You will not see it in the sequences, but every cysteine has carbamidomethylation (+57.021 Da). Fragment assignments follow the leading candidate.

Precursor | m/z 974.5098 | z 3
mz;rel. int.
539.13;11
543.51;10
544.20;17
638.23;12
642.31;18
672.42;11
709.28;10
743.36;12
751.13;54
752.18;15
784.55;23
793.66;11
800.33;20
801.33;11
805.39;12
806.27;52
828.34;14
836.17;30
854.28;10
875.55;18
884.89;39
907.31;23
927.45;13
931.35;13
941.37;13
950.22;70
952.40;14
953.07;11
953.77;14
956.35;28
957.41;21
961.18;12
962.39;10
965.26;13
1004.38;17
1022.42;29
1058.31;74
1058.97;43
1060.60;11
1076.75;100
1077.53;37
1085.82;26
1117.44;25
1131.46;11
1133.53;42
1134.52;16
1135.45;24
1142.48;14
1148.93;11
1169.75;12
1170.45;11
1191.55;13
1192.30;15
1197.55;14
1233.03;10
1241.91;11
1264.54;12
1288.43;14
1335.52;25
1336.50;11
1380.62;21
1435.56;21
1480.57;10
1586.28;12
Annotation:
b19^2+: 1058.31
b17^2+: 950.22
b6: 751.13
y8: 806.27
y22-H2O^2+: 1133.53
b16-H2O^2+: 884.89
y10: 1022.42
y21^2+: 1085.82
y11-H2O: 1117.44
y13: 1335.52
y11: 1135.45
y9: 907.31
y10-H2O: 1004.38
b6 isotope: 752.18
y22^2+: 1142.48
b15-H2O^2+: 828.34
b17-H2O^2+: 941.37
y13 isotope: 1336.50
b14^2+: 793.66
y24^2+: 1241.91
y5: 539.13
y7: 709.28
Suggested sequence: FMCAQLPNPVLDSISIIDTPGILSGEK[Label:13C(6)] 90%
Modifications: a heavy SILAC label on K27; Calculated monoisotopic mass: 2920.5021 Da; Protein match: EH domain-containing protein 1 (Ehd1, Q9WVK4); Species: Mus musculus; Observed mass: 2920.508 Da

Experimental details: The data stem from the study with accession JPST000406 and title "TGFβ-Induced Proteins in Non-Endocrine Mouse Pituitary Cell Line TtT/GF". The sample comes from Mus musculus. The study asks which proteins are induced by TGFβ in the mouse pituitary cell line TtT/GF, which has folliculostellate and pericyte-like properties. SILAC was used: vehicle-treated cells in light medium were mixed with heavy-labelled cells treated with TGFβ or with the TGFβ receptor I inhibitor SB431542, in three experiments, with fractionated samples measured twice. TtT/GF cells SILAC-labelled (light Arg/Lys vs 13C6 Arg/Lys); vehicle (light) mixed with TGFβ or SB431542 (heavy) samples; proteins fractionated into about 24 fractions; LC-MS/MS on LTQ Orbitrap. Sample conditions: strain: TtT/GF; material: cultured cells; silac mix: vehicle (light) and SB431542 TGFβ receptor I inhibitor (heavy); fraction: fraction 2. The sample was digested using trypsin. The instrument used was LTQ Orbitrap. Fragment m/z values are accurate only to about 0.5.